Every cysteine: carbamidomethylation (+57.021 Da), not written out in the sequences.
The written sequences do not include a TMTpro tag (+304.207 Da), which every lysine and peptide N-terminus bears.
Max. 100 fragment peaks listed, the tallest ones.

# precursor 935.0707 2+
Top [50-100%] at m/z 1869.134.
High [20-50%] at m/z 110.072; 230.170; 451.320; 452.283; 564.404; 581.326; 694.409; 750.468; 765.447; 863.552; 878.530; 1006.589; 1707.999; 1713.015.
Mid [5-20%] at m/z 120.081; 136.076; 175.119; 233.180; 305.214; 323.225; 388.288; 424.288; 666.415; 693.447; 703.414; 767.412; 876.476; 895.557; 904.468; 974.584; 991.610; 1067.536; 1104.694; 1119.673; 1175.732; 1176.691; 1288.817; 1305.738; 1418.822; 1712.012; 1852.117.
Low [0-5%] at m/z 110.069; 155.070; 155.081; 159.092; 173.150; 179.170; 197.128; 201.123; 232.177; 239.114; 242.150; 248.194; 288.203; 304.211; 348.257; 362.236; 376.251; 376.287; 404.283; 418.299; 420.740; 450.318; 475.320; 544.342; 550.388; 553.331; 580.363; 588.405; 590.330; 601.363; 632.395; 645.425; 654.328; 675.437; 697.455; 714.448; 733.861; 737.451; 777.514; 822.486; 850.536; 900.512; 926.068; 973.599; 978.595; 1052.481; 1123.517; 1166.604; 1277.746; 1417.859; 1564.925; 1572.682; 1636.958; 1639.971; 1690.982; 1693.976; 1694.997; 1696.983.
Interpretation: FELALQLGELK
Estimated confidence: high
Close rivals: none in contention
Error: +0.0 ppm
Matched intensity: 64%
From protein: Coatomer subunit beta' (COPB2, A0A9F3W323)
Residues: 645-655
Organism: Python bivittatus
Order taken from the database: none
Fragment ions:
| m/z | ion |
|---|---|
| 120.081 | immonium F |
| 242.150 | int LQ |
| 305.214 | cleaved tag |
| 424.288 | a1 |
| 451.320 | y1 |
| 452.283 | b1 |
| 544.342 | y7-17^2 |
| 553.331 | a2 |
| 564.404 | y2 |
| 581.326 | b2 |
| 666.415 | a3 |
| 675.437 | y3-18 |
| 693.447 | y3 |
| 694.409 | b3 |
| 737.451 | a4 |
| 750.468 | y4 |
| 765.447 | b4 |
| 850.536 | a5 |
| 863.552 | y5 |
| 878.530 | b5 |
| 926.068 | precursor-18^2 |
| 973.599 | y6-18 |
| 974.584 | y6-17 |
| 978.595 | a6 |
| 991.610 | y6 |
| 1006.589 | b6 |
| 1104.694 | y7 |
| 1119.673 | b7 |
| 1175.732 | y8 |
| 1176.691 | b8 |
| 1277.746 | a9 |
| 1288.817 | y9 |
| 1305.738 | b9 |
| 1417.859 | y10 |
| 1418.822 | b10 |
| 1869.134 | precursor |

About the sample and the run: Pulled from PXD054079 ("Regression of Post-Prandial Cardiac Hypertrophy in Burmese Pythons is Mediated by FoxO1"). The material is from Python bivittatus. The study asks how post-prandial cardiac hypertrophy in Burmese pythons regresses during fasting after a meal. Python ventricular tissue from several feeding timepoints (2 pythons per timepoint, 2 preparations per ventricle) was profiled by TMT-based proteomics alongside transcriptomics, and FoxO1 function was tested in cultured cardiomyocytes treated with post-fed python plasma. The sample: material: heart ventricle tissue; mixed: pooled feeding timepoints (TMT multiplex). Proteins were proteolysed with trypsin. Note that the instrument was Q Exactive HF-X. Where isotope peaks gave a fragment's charge, it was converted to its singly charged m/z.